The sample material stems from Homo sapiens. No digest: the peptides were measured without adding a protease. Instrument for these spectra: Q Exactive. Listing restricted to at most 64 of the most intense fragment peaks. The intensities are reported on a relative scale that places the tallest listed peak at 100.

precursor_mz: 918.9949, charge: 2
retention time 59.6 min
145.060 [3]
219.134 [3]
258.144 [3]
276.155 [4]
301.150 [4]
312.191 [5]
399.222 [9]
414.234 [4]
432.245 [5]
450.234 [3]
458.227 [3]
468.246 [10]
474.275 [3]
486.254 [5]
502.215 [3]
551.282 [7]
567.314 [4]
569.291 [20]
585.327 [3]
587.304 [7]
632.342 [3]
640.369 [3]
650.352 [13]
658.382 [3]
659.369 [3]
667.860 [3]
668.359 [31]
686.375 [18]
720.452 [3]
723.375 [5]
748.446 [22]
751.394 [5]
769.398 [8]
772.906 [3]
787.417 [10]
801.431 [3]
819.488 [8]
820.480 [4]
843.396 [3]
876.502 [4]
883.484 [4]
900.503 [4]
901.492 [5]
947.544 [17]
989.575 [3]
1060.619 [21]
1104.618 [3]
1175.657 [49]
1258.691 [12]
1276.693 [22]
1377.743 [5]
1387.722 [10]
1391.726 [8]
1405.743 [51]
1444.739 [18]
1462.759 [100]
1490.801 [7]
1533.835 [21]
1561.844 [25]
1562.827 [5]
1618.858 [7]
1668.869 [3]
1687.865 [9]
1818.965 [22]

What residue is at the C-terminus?
L/I, that is, leucine or isoleucine.

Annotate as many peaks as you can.
219.134 [y2], 276.155 [y3], 432.245 [y5], 1668.869 [y17], 883.484 [y18++], 748.446 [b8], 819.488 [b9], 947.544 [b10], 474.275 [b10++], 1060.619 [b11], 1175.657 [b12], 1276.693 [b13], 1405.743 [b14], 1462.759 [b15], 1561.844 [b16], 1618.858 [b17], 258.144 [y3-H2O], 414.234 [y5-H2O], 632.342 [b7-NH3], 1258.691 [b13-H2O], 1387.722 [b14-H2O], 1444.739 [b15-H2O], 723.375 [b15-NH3++], 772.906 [b16-NH3++], 801.431 [b17-NH3++], 1687.865 [b18-H2O], 720.452 [a8], 1377.743 [a14], 1533.835 [a16], 145.060 [int GS], 301.150 [int GVGS], 458.227 [int QLDT]

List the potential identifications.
{"APGPGRLVAQLDTEGVGSL": "99%"}

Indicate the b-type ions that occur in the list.
b8, b9, b10, b11, b12, b13, b14, b15, b16 and b17.

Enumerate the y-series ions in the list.
y2, y3, y5, y17 and y18.

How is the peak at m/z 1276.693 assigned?
The ion at m/z 1276.693 is b13, corresponding to the first 13 residues (APGPGRLVAQLDT), charge 1+.

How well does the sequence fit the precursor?
That is an error of +0.6 ppm, since the calculated m/z is 918.9943.